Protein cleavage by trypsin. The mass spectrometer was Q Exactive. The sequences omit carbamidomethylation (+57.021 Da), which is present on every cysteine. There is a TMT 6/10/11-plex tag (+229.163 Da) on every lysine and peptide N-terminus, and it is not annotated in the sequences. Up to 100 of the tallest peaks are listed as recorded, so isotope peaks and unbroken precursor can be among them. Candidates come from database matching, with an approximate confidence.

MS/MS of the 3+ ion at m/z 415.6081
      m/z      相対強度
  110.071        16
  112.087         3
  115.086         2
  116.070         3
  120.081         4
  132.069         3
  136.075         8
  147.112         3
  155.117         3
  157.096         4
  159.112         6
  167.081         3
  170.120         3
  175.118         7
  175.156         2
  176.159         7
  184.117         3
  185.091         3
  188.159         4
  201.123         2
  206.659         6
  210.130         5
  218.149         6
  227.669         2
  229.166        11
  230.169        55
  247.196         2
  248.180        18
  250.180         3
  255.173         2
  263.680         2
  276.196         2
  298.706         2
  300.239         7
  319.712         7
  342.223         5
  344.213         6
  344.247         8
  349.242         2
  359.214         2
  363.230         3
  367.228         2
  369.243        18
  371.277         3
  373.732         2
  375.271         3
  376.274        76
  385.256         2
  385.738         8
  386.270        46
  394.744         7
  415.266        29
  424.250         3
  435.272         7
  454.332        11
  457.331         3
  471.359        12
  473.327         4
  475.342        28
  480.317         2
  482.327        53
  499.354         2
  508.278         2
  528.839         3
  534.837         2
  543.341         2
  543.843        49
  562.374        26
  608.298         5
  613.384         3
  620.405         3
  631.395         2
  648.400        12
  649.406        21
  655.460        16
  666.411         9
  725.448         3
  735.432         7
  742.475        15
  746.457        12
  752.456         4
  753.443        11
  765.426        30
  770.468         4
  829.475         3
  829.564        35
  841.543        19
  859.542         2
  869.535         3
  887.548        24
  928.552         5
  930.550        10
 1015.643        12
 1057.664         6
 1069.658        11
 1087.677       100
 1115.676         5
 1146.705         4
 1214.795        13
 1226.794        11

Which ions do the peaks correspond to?
376.274 is y1 +K; 475.342 is y2 +V; 562.374 is y3 +S; 649.406 is y4 +S; 746.457 is y5 +P; 373.732 is y5^2; 859.542 is y6 +L; 386.270 is b1 +R; 499.354 is b2 +L; 250.180 is b2^2; 298.706 is b3^2 +P; 342.223 is b4^2 +S; 770.468 is b5 +S; 385.738 is b5^2; 869.535 is b6 +V; 435.272 is b6^2; 457.331 is y2-H2O; 631.395 is y4-H2O; 482.327 is b2-NH3; 666.411 is b4-NH3; 752.456 is b5-H2O; 753.443 is b5-NH3; 471.359 is a2; 742.475 is a5; 841.543 is a6; 112.087 is immonium R-NH3; 230.169 is intact tag

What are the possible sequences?
RLPSSVK
Confidence: very strong

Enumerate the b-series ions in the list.
b1, b2, b3, b4, b5 and b6.